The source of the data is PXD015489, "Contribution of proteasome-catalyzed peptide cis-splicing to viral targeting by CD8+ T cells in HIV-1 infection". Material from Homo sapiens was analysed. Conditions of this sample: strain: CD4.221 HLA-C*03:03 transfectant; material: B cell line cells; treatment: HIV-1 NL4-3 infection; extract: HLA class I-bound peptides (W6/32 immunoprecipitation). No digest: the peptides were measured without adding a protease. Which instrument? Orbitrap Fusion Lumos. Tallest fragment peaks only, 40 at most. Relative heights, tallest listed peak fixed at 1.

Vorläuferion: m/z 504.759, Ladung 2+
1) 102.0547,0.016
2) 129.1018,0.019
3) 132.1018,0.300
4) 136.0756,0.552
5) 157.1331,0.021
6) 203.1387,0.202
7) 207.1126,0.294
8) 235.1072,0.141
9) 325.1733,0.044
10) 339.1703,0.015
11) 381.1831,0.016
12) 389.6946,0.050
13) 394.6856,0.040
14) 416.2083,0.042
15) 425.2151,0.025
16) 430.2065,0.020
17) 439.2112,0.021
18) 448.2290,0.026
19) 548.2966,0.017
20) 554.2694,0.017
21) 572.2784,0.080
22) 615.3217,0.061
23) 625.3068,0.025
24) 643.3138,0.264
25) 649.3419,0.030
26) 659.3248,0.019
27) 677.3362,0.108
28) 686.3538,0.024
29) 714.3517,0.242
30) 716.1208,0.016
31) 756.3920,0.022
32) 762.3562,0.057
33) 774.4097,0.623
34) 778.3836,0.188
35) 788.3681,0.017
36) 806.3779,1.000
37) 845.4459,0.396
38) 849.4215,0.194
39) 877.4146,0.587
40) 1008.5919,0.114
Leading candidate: YAGRQTEAL
How sure: very high
Not ruled out: none
Molecular formula: C43H69N13O15
Calculated monoisotopic mass: 1007.5036 Da
Explained intensity: 81%
Bonds covered: 6 of 8
Protein: 26S proteasome non-ATPase regulatory subunit 11 (PSMD11, O00231)
Protein's organism: Homo sapiens
Observed mass: 1007.503 Da
Residues whose order the peaks leave open: G3-R4, Q5-T6
Fragment ions:
1) 102.0547,0.016 = imm. E
2) 129.1018,0.019 = ?
3) 132.1018,0.300 = y1
4) 136.0756,0.552 = imm. Y
5) 157.1331,0.021 = ?
6) 203.1387,0.202 = y2
7) 207.1126,0.294 = a2
8) 235.1072,0.141 = b2
9) 325.1733,0.044 = ?
10) 339.1703,0.015 = b6++
11) 381.1831,0.016 = ?
12) 389.6946,0.050 = ?
13) 394.6856,0.040 = b7-H2O++
14) 416.2083,0.042 = ?
15) 425.2151,0.025 = ?
16) 430.2065,0.020 = b8-H2O++
17) 439.2112,0.021 = b8++
18) 448.2290,0.026 = b4
19) 548.2966,0.017 = ?
20) 554.2694,0.017 = ?
21) 572.2784,0.080 = ?
22) 615.3217,0.061 = ?
23) 625.3068,0.025 = ?
24) 643.3138,0.264 = ?
25) 649.3419,0.030 = a6
26) 659.3248,0.019 = b6-H2O
27) 677.3362,0.108 = b6
28) 686.3538,0.024 = ?
29) 714.3517,0.242 = ?
30) 716.1208,0.016 = ?
31) 756.3920,0.022 = y7-H2O
32) 762.3562,0.057 = ?
33) 774.4097,0.623 = y7
34) 778.3836,0.188 = a7
35) 788.3681,0.017 = b7-H2O
36) 806.3779,1.000 = b7
37) 845.4459,0.396 = y8
38) 849.4215,0.194 = a8
39) 877.4146,0.587 = b8
40) 1008.5919,0.114 = ?